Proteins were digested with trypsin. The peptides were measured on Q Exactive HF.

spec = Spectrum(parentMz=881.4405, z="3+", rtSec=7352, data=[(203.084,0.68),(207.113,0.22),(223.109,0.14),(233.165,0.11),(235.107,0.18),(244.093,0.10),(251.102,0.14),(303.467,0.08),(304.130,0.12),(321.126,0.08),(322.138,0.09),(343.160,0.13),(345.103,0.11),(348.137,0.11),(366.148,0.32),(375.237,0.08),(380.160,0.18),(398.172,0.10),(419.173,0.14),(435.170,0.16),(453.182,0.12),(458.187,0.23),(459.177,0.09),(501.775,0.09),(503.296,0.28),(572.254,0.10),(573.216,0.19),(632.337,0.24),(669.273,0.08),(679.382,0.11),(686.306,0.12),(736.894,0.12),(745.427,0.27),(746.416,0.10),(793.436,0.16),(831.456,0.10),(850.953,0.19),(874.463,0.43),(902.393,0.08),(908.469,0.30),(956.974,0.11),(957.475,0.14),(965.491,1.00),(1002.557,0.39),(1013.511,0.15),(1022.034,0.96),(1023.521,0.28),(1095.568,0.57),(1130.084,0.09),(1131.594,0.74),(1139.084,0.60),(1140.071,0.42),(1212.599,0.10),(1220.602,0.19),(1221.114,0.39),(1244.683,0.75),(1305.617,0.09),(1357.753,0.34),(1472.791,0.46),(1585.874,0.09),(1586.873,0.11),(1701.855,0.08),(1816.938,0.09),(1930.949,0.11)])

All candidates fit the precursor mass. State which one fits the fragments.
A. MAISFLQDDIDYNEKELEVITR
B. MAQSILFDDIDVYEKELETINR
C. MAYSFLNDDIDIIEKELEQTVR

Answer C: MAYSFLNDDIDIIEKELEQTVR. Matches (b and y ions) = 2 for A, 9 for B and 25 for C.

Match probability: 0.99
Peak annotations: 203.084 (b2), 207.113 (int AY-CO), 223.109 (int YS-CO), 235.107 (int AY), 251.102 (int YS), 304.130 (int AYS-H2O), 322.138 (int AYS), 343.160 (int LND), 345.103 (int NDD), 348.137 (b3-H2O), 366.148 (b3), 375.237 (y3), 380.160 (int YSF-H2O), 398.172 (int YSF), 435.170 (b4-H2O), 453.182 (b4), 458.187 (int LNDD), 501.775 (y8++), 503.296 (y4), 632.337 (y5), 679.382 (y11++), 736.894 (y12++), 745.427 (y6), 793.436 (y13++), 850.953 (y14++), 874.463 (y7), 908.469 (y15++), 956.974 (y16-NH3++), 957.475 (y16-NH3++ iso1), 965.491 (y16++), 1002.557 (y8), 1013.511 (y17-NH3++), 1022.034 (y17++), 1095.568 (y18++), 1130.084 (y19-H2O++), 1131.594 (y9), 1139.084 (y19++), 1220.602 (y20++), 1221.114 (y20++ iso1), 1244.683 (y10), 1357.753 (y11), 1472.791 (y12), 1585.874 (y13), 1586.873 (y13 iso1)